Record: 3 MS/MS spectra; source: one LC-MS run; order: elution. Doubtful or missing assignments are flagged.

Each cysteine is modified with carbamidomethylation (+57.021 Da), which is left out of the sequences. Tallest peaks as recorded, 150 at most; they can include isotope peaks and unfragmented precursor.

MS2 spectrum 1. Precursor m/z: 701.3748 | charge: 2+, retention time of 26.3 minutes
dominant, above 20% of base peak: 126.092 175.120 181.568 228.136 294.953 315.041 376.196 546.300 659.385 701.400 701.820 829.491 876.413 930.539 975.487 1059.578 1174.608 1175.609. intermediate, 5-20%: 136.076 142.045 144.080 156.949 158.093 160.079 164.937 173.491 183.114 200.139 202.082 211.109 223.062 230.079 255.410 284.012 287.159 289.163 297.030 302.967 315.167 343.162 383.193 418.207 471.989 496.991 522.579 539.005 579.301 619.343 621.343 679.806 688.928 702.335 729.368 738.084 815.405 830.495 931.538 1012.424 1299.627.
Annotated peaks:
y1 175.120
y2 289.163
y3 376.196
y4 546.300
y5 659.385
y6 829.491
y7 930.539
y8 1059.578
y9 1174.608
b2 228.136
b3 343.162
y1-NH3 158.093
b2-NH3 211.109
a2 200.139
a3 315.167
internal-SN 202.082
internal-ND 230.079
imm(K(ac)-NH3) 126.092
y6 M+1 830.495
y7 M+1 931.538
y9 M+1 1175.609
Peptide call: LNDETK(ac)IK(ac)SNR [0.90]
Formula: C58H100N18O22
Monoisotopic mass: 1400.7260 Da
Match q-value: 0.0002
Precursor neutral mass: 1400.735 Da
Residues whose order the peaks leave open: L1-N2

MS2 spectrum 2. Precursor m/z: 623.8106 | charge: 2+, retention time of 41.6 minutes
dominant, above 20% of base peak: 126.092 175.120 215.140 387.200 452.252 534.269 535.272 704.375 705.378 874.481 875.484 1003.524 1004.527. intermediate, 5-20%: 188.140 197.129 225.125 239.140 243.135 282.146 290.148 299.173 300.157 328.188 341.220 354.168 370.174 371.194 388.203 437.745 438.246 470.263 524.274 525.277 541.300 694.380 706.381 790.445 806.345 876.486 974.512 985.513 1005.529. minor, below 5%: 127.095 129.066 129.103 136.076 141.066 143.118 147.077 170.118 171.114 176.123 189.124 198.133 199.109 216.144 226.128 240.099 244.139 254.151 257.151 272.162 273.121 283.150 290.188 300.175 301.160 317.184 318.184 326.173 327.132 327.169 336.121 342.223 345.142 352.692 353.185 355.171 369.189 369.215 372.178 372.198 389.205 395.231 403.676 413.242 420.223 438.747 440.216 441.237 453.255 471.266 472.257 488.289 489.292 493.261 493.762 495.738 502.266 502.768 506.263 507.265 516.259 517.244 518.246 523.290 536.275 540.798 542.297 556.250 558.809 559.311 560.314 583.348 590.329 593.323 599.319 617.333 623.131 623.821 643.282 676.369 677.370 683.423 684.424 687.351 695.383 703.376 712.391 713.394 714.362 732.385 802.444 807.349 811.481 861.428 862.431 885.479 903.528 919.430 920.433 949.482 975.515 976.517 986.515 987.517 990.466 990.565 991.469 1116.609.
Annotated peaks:
y1 175.120
y2 290.148
y4 556.250
y5 643.282
y6 806.345
y6(2+) 403.676
y7 919.430
y8 990.466
y8(2+) 495.738
b2 257.151
b3 328.188
y2-NH3 273.121
b2-H2O 239.140
imm(Y) 136.076
y1 M+1 176.123
y6 M+1 807.349
y7 M+1 920.433
y8 M+1 991.469
Peptide call: (ac)-TIAIYSHEDR [0.40]
Precursor neutral mass: 1245.607 Da

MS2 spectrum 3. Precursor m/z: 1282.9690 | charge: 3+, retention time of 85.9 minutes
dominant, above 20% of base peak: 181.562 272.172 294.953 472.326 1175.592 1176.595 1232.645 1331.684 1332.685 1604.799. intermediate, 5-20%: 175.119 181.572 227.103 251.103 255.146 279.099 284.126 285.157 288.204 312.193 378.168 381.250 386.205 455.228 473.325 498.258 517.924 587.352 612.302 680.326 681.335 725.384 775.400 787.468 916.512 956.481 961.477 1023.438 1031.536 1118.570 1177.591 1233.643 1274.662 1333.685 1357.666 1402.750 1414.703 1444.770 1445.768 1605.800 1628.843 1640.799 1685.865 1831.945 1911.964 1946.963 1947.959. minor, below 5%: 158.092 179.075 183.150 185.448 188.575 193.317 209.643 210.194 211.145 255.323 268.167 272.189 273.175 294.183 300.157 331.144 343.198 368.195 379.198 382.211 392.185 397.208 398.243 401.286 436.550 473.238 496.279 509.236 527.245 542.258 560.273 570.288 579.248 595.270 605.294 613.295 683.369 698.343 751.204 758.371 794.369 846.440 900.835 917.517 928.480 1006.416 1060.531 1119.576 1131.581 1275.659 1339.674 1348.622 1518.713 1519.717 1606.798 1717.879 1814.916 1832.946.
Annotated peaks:
y1 175.119
y2 288.204
y3 401.286
y4 472.326
y5 587.352
y5(2+) 294.183
y7 787.468
y8 916.512
y9 1031.536
y10 1118.570
y11 1175.592
y12 1274.662
y13 1331.684
y14 1444.770
y15 1604.799
y16 1717.879
y17 1831.945
y18 1946.963
b2 285.157
b3 386.205
b4 473.238
b5 560.273
b7 794.369
b9 1023.438
b13 1518.713
y1-NH3 158.092
y17-NH3 1814.916
b3-H2O 368.195
b4-H2O 455.228
b5-H2O 542.258
b9-NH3 1006.416
internal-IDA 300.157
internal-PLT 312.193
internal-CLG 331.144
internal-K(ac)PL 381.250
internal-PEVK(ac) 496.279
internal-PLTAD 498.258
internal-PLTADN 612.302
y4 M+1 473.325
y8 M+1 917.517
y10 M+1 1119.576
y11 M+1 1176.595
y11 M+2 1177.591
y12 M+1 1275.659
y13 M+1 1332.685
y13 M+2 1333.685
y14 M+1 1445.768
b13 M+1 1519.717
y15 M+1 1605.800
y15 M+2 1606.798
y17 M+1 1832.946
y18 M+1 1947.959
Peptide call: NK(ac)TSSYANDPEVK(ac)PLTADNLCLGVGSDESIDAIIR [0.85]
Formula: C163H264N44O61S
Monoisotopic mass: 3845.8629 Da
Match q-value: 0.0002
Precursor neutral mass: 3845.885 Da
Residues whose order the peaks leave open: N1-K2, Y6-A7, N8-D9, P10-K13, P14-A17, S29-I30

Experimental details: The analysed material came from Saccharomyces cerevisiae. Experimental condition: material: cells; medium: medium lacking leucine and uracil. Protease for the digest: trypsin. Run on Orbitrap Eclipse, fragmented with HCD.